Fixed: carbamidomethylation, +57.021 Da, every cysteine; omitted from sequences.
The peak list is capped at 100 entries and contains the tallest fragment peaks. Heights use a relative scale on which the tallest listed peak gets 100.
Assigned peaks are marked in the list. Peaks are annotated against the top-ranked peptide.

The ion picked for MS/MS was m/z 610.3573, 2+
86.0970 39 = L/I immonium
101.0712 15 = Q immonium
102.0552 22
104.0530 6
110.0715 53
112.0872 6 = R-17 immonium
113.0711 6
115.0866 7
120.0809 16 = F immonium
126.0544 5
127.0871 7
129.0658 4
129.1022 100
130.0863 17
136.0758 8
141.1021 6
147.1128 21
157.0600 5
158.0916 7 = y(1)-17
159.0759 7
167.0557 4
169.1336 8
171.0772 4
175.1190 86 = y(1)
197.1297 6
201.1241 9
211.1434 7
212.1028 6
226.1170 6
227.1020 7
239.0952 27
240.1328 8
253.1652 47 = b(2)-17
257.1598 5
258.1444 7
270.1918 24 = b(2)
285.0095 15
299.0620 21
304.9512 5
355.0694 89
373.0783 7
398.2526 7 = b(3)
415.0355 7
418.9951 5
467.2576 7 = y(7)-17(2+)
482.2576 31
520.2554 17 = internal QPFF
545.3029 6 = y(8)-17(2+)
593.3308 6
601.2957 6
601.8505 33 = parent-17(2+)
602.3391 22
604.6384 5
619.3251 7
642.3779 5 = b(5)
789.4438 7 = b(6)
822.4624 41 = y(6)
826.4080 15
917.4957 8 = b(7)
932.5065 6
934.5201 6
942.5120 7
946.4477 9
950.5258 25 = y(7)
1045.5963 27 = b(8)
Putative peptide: LRQPFFQKR (confident)
PTMs: none | Intensity explained: 40% | Measured neutral mass: 1218.700 Da

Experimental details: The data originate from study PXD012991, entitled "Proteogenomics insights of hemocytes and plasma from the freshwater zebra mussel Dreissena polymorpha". Sample organism: Dreissena polymorpha. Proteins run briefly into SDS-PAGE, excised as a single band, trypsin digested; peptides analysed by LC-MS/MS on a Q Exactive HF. Enzymatic digestion was performed using trypsin.